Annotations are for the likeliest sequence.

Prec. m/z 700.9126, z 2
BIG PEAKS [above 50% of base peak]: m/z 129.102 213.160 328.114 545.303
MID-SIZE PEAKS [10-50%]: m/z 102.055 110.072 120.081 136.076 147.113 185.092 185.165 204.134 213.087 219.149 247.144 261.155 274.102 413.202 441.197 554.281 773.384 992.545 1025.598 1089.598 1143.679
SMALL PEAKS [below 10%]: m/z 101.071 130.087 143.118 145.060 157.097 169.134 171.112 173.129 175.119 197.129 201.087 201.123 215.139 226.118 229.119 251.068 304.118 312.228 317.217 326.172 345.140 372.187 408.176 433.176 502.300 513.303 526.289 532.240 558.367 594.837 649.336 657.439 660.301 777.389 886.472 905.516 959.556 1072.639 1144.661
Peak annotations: y1 (147.113), y2 (204.134), y3 (317.217), y6 (558.367), y9 (905.516), y10 (992.545), y11 (1089.598), y11++ (545.303), y12++ (594.837), b2 (213.160), b3 (312.228), y1-H2O (129.102), y1-NH3 (130.087), y11-CH4SO (1025.598), y11-CH4SO++ (513.303), a2 (185.165), internal PSTM(ox) (433.176), internal PSTM(ox)V (532.240)
Possible sequences:
  VLVPSTM(ox)VGAIIGK (99%)
Modified residues: oxidation on M7 | Formula: C63H113N15O18S | Precursor error: -0.2 ppm | Cleavages seen: 8 of 13 | Precursor neutral mass: 1399.811 Da | Residues whose order the peaks leave open: V1-L2, T6-V8, G9-I11

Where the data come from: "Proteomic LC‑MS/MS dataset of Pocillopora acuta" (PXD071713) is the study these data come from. Material from Pocillopora acuta was analysed. Sample conditions: material: whole larvae (pool of 10); time: planula larva. The digesting enzyme was trypsin. Acquired on Q Exactive HF with HCD.